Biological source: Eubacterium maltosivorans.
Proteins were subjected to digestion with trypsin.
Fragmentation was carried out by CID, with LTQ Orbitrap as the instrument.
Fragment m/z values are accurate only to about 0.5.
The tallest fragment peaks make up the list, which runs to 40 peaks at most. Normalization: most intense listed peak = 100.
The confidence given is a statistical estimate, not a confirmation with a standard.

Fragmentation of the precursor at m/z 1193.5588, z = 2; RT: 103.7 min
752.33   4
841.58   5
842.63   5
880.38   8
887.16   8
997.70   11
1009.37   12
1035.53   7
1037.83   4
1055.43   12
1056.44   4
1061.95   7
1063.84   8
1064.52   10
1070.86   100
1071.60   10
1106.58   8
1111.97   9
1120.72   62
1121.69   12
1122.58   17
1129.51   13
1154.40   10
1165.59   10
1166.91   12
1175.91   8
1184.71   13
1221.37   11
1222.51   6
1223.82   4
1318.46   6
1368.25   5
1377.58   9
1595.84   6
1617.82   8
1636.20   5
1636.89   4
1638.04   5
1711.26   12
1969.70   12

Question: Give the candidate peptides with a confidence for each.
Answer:
#1 MDFYGHEELVFARDEETGLK [high, 99%]

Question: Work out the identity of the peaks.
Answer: 1070.86: y18++; 1120.72: b19++; 1122.58: b9+; 1184.71: p-H2O++; 1009.37: b8+; 1221.37: b10+; 1165.59: y10+; 1377.58: y12+; 880.38: b7+; 887.16: y15++; 1617.82: y14-H2O+; 1035.53: b17++; 1595.84: b13+; 1222.51: b10+ 13C